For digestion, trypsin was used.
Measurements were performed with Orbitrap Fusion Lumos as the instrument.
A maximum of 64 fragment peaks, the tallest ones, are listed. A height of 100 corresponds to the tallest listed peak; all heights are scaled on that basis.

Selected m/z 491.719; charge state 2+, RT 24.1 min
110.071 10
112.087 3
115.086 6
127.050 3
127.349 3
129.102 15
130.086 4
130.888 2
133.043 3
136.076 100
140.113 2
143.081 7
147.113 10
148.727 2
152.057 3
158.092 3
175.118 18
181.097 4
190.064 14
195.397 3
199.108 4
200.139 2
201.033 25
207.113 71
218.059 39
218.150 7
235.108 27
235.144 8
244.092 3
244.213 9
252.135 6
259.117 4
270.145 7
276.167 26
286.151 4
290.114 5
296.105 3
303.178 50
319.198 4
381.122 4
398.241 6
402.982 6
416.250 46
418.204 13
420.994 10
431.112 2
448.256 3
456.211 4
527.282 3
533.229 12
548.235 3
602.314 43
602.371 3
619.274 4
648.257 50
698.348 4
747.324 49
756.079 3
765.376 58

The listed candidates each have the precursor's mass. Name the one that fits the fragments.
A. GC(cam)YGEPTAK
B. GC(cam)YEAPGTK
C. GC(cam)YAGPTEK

A, which is GC(cam)YGEPTAK. Matches (b and y ions) = 8 for A, 5 for B and 5 for C.

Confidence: very strong, 99%
Peak annotations: 147.113 [y1+], 218.150 [y2+], 319.198 [y3+], 416.250 [y4+], 602.314 [y6+], 765.376 [y7+], 218.059 [b2+], 381.122 [b3+], 129.102 [y1-H2O+], 130.086 [y1-NH3+], 200.139 [y2-H2O+], 398.241 [y4-H2O+], 527.282 [y5-H2O+], 190.064 [a2+], 252.135 [int PTA-H2O], 270.145 [int PTA], 133.043 [imm. C(cam)], 136.076 [imm. Y]